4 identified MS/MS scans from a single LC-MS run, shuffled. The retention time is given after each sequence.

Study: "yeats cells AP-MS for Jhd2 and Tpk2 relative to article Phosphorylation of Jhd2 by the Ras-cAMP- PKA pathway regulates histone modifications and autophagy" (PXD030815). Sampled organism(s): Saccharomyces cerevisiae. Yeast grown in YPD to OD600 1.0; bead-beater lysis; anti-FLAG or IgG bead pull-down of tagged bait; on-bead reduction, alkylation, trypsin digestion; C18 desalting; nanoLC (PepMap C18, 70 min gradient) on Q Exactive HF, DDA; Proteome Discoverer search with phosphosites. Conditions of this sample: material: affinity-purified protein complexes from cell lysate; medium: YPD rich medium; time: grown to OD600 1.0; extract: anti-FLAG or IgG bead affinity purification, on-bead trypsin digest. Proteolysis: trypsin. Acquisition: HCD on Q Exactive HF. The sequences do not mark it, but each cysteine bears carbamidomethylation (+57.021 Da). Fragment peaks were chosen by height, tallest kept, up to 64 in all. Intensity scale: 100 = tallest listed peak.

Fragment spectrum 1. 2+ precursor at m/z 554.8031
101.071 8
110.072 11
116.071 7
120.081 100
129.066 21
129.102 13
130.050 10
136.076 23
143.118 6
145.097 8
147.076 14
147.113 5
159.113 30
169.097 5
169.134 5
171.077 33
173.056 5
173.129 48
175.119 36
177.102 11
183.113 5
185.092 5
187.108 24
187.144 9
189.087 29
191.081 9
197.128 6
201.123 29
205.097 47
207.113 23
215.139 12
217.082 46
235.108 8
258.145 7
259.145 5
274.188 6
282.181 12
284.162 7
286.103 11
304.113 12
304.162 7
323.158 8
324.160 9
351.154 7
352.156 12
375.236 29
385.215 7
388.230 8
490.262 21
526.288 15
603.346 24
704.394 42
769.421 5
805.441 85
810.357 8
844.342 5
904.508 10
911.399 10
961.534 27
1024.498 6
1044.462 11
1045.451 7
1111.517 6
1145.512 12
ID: FGVTTLDSIR (0.99)
Fragment ions: 120.081: imm(F); 173.129: internal VT-CO; 175.119: y1; 177.102: a2; 183.113: internal VT-H2O; 187.144: internal TL-CO; 197.128: internal TL-H2O; 201.123: internal VT; 205.097: b2; 215.139: internal TL; 258.145: internal GVT; 375.236: y3; 490.262: y4; 603.346: y5; 704.394: y6; 805.441: y7; 904.508: y8; 961.534: y9
Recorded at 33.4 min

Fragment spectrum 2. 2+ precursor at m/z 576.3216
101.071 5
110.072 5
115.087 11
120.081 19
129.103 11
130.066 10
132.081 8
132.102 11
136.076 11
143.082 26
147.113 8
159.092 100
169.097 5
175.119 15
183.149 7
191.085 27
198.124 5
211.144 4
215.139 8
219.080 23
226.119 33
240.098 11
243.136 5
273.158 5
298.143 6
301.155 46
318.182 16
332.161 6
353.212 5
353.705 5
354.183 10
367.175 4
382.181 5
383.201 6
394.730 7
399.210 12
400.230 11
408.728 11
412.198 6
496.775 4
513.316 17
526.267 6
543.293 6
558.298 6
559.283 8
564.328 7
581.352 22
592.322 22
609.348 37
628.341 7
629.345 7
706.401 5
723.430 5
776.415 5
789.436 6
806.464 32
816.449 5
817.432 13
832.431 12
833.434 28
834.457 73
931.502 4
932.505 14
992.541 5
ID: QNRPLPQWI (0.99)
Fragment ions: 101.071: a1; 132.102: y1; 159.092: imm(W); 318.182: y2; 353.705: b6^2+; 382.181: b3-NH3; 399.210: b3; 408.728: b7-H2O^2+; 412.198: internal PQW; 526.267: y4-NH3; 543.293: y4; 581.352: a5; 592.322: b5-NH3; 609.348: b5; 706.401: b6; 806.464: a7; 816.449: b7-H2O; 817.432: b7-NH3; 834.457: b7
Recorded at 32.2 min

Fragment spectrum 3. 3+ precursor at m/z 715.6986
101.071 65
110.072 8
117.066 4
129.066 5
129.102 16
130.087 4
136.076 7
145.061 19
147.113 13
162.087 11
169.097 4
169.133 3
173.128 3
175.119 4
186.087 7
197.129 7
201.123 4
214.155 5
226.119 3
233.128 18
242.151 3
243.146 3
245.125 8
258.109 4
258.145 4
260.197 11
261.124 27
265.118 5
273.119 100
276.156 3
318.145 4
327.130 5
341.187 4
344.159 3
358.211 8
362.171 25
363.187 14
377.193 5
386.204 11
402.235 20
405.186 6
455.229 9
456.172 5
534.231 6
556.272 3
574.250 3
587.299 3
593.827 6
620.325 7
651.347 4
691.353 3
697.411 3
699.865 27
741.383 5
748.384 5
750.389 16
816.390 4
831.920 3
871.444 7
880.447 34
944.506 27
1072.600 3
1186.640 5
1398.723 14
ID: SGQIPYTPDNKPVQGSISEK (0.99)
Fragment ions: 101.071: imm(Q); 117.066: a2; 129.102: y1-H2O; 130.087: y1-NH3; 136.076: imm(Y); 145.061: b2; 147.113: y1; 169.133: internal PV-CO; 173.128: internal SI-CO; 186.087: internal GQ; 197.129: internal PV; 201.123: internal SI; 214.155: internal QI-CO; 233.128: internal PY-CO; 242.151: internal QI; 243.146: internal NK; 245.125: a3; 258.145: y2-H2O; 261.124: internal PY; 265.118: internal YT; 273.119: b3; 276.156: y2; 327.130: internal PDN; 344.159: internal PYT-H2O; 358.211: a4; 362.171: internal PYT; 363.187: y3; 386.204: b4; 574.250: internal PYTPD; 593.827: y11^2+; 620.325: y6; 651.347: internal PDNKPV; 691.353: y13-NH3^2+; 699.865: y13^2+; 741.383: y14-H2O^2+; 748.384: y7; 750.389: y14^2+; 831.920: y15^2+; 871.444: y16-H2O^2+; 880.447: y16^2+; 944.506: y9; 1072.600: y10; 1186.640: y11; 1398.723: y13
Recorded at 14.6 min

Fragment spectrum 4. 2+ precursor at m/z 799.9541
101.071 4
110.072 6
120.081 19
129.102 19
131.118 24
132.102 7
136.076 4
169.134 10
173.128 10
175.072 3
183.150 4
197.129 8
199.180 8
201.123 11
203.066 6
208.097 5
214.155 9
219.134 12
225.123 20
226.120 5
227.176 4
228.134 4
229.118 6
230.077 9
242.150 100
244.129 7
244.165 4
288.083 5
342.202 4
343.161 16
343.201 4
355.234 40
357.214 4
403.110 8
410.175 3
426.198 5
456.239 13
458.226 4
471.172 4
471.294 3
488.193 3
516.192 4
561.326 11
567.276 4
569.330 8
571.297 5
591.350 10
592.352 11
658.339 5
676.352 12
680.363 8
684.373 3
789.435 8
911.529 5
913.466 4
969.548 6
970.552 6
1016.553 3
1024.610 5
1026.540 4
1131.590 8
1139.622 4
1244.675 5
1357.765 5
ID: IQLIDNLLDKVDSI (0.99)
Fragment ions: 101.071: imm(Q); 132.102: y1; 175.072: internal DS-CO; 199.180: internal LI-CO; 201.123: y2-H2O; 203.066: internal DS; 214.155: a2; 219.134: y2; 225.123: b2-NH3; 227.176: internal LI; 228.134: internal NL; 229.118: internal ID; 230.077: internal DN; 242.150: b2; 244.129: internal DK; 342.202: internal LID; 343.161: internal IDN; 343.201: internal DKV; 355.234: b3; 357.214: internal LDK; 458.226: internal DKVD; 561.326: y5; 658.339: y6-H2O; 676.352: y6; 680.363: b6-NH3; 789.435: y7; 1131.590: y10; 1244.675: y11; 1357.765: y12
Recorded at 59.3 min